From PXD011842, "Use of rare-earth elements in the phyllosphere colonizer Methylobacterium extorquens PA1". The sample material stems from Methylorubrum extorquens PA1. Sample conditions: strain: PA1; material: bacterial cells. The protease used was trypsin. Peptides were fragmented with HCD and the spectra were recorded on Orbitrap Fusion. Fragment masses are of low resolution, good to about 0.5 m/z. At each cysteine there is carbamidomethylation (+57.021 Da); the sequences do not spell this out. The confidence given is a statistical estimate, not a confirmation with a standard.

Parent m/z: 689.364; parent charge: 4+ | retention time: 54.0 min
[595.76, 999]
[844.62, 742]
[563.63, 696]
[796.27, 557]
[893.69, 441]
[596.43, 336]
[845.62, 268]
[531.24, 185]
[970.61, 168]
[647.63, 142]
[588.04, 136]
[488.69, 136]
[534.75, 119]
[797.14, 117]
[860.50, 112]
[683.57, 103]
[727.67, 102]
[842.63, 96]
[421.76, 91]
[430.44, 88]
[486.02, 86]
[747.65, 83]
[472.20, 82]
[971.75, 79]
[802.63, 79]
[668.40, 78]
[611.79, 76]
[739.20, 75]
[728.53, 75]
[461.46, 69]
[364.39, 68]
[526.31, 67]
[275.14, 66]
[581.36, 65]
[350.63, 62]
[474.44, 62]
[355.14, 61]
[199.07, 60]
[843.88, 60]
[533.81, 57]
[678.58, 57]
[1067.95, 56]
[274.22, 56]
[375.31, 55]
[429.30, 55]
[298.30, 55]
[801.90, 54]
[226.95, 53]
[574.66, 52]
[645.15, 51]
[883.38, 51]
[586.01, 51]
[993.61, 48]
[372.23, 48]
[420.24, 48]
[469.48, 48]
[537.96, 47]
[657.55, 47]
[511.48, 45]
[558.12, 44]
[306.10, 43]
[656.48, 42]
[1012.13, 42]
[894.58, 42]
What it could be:
#1 AFRIPAADQPPPEAATAEAPPRPEVR (0.99)
Modifications: none; Chemical formula: C122H192N36O37; Calculated mass: 2753.4249 Da; Share of listed intensity explained: 53%; Residues whose order the peaks leave open: A1-R3, P5-A7, E13-A14, A15-E24, V25-R26
Peak identities: y(2) = 274.22, b(3) = 375.31, b(8) 2+ = 421.76, b(9) 2+ = 486.02, b(4) = 488.69, y(15) 3+ = 531.24, b(10) 2+ = 534.75, y(16) 3+ = 563.63, y(17) 3+ = 595.76, y(12) 2+ = 647.63, b(7) = 727.67, y(14) 2+ = 747.65, y(15) 2+ = 796.27, b(8) = 842.63, y(16) 2+ = 844.62, b(9) = 970.61, b(9) isotope = 971.75